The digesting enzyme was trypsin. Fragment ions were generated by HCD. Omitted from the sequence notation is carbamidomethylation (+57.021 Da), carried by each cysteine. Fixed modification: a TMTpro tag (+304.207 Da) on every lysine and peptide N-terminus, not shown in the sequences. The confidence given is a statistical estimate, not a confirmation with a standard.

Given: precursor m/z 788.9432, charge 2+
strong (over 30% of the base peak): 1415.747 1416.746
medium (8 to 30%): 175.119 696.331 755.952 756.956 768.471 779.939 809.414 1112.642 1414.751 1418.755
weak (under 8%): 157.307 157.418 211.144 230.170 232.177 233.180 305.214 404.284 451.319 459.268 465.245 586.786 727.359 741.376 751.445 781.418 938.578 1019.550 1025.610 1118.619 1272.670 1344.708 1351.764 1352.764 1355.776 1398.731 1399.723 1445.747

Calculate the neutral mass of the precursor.
M = (m/z − 1.00728) × 2 = 1575.872 Da.

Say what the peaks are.
y1 = 175.119, intact tag = 305.214, y4 = 459.268, b1 = 465.245, b4 = 696.331, y7-NH3 = 751.445, y7 = 768.471, precursor-H2O++ = 779.939, a5 = 781.418, b5 = 809.414, y9 = 938.578, b7 = 1019.550, y10 = 1025.610, y11 = 1112.642, b8 = 1118.619

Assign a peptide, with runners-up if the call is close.
CSSGIPLVGNLR, secure

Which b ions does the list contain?
b1, b4, b5, b7 and b8.

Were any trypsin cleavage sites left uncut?
None present.